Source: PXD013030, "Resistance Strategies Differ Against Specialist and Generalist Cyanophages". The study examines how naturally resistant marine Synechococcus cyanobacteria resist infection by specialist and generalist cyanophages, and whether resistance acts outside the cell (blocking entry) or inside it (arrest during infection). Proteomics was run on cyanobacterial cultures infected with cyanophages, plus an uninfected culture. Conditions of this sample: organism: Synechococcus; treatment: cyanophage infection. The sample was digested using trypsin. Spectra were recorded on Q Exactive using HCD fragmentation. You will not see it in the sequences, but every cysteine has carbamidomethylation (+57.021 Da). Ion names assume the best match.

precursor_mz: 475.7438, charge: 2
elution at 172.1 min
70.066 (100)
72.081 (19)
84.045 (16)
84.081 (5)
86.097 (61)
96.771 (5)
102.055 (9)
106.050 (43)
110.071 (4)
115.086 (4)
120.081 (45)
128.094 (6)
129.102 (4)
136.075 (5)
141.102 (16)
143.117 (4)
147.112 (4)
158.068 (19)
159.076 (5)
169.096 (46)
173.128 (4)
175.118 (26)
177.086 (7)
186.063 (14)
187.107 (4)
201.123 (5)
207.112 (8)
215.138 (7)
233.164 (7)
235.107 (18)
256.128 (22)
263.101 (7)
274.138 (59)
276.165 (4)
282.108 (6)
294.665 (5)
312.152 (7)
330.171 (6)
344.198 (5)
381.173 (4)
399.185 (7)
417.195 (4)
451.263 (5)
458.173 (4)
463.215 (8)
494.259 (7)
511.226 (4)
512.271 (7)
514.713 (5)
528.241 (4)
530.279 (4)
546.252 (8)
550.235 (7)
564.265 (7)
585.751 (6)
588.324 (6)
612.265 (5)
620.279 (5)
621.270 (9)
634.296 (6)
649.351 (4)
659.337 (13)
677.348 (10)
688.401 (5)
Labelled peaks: 70.066: P immonium | 86.097: L/I immonium | 106.050: y1 | 120.081: F immonium | 141.102: internal PA-CO | 159.076: y2-H2O | 169.096: internal PA | 173.128: internal SL-CO | 177.086: y2 | 201.123: internal SL | 207.112: a2 | 215.138: internal TL | 235.107: b2 | 256.128: y3-H2O | 274.138: y3 | 417.195: internal SLDT | 463.215: b4 | 546.252: b5-H2O | 564.265: b5 | 649.351: a6 | 659.337: b6-H2O | 677.348: b6
Call: FSLDTLPAS
Confidence: 99%
PTMs: none
Elemental formula: C43H67N9O15
Mass error: -2.7 ppm
Explained intensity: 63%
Order not fixed by the main ion series: F1-S2, L3-D4